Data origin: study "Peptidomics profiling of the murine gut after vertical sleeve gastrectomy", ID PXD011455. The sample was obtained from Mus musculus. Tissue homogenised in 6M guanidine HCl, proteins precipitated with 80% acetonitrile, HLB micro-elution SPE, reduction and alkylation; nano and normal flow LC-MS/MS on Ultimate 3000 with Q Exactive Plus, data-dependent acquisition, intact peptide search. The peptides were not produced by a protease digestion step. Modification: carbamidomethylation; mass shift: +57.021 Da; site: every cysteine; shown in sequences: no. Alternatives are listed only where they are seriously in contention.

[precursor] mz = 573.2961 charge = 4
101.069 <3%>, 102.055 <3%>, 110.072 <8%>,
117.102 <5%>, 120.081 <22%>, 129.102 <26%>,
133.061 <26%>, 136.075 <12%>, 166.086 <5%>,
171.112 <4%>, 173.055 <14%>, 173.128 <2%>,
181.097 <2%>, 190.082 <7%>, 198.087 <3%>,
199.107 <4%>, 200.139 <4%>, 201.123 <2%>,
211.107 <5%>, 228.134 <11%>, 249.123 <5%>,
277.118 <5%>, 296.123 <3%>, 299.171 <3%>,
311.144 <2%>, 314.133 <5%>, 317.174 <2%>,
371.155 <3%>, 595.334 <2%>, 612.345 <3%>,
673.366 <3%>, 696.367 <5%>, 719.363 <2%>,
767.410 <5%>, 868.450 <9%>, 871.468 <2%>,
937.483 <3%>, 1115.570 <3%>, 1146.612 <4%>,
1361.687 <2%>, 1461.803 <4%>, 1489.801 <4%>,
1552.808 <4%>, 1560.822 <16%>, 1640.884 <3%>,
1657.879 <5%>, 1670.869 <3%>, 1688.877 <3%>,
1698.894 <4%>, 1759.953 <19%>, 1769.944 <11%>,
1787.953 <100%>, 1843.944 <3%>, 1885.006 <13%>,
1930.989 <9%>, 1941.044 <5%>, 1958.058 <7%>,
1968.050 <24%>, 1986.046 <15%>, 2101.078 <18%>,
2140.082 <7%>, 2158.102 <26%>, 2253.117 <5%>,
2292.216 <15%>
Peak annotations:
133.061: y1 +N
190.082: y2 +G
228.134: b2 +VQ
299.171: b3 +A
1640.884: b14
1787.953: b15 +F
1885.006: b16 +P
1986.046: b17 +T
2101.078: b18 +D
2158.102: b19 +G
173.055: y2-NH3
211.107: b2-NH3
1769.944: b15-H2O
1968.050: b17-H2O
2140.082: b19-H2O
200.139: a2
1759.953: a15
1958.058: a17
171.112: int. PT-CO
181.097: int. PT-H2O
199.107: int. PT
249.123: int. FE-CO
277.118: int. FE
296.123: int. PTD-H2O
314.133: int. PTD
371.155: int. PTDG
102.055: immonium E
110.072: immonium H
120.081: immonium F
Candidate: VQAKSWTLKKHFEGFPTDGN [strong, 90%]
Elemental formula: C105H156N28O30
Calculated mass: 2289.1542 Da
Precursor mass error: +0.5 ppm
Share of listed intensity explained: 67%
Bonds covered: 8 of 19
Precursor neutral mass: 2289.155 Da
Order not fixed by the main ion series: V1-Q2, K4-G14